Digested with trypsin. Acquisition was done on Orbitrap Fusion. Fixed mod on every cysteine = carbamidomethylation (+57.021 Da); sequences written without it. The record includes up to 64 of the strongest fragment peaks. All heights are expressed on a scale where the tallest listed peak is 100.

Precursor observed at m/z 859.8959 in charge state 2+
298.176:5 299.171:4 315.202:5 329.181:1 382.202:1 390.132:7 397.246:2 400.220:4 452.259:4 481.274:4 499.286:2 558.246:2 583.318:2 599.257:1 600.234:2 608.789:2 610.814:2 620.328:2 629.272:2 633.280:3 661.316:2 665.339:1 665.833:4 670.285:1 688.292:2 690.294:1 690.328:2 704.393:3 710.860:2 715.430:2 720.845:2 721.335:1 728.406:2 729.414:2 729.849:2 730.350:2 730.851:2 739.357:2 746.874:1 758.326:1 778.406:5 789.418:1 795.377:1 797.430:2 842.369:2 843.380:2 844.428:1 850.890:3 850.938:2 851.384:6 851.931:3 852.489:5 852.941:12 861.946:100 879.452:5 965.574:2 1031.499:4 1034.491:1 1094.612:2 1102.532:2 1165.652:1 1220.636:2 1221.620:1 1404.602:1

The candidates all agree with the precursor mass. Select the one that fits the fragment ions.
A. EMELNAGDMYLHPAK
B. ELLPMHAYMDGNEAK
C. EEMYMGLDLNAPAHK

Option A. Matching b and y ions: 12 for A, 2 for B and 5 for C.

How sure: confident
Assigned peaks:
y(3)-NH3 298.176
y(3) 315.202
b(3) 390.132
y(4) 452.259
b(5)-H2O 599.257
b(5)-NH3 600.234
y(11)^2 608.789
y(12)^2 665.339
b(6)-H2O 670.285
b(6) 688.292
y(13)-H2O^2 720.845
y(13)-NH3^2 721.335
y(6) 728.406
y(13)^2 729.849
y(13)^2+i 730.350
y(13)^2+2i 730.851
y(14)^2 795.377
prec-H2O^2 850.890
prec-NH3^2 851.384
y(9) 1031.499
y(10) 1102.532
b(12) 1404.602
Looks chimeric with: AAGVTVQNVTGTFGTAPK (2+, m/z 859.95): b(4) 299.171, b(5) 400.220, b(6) 499.286, y(8) 778.406, y(9) 879.452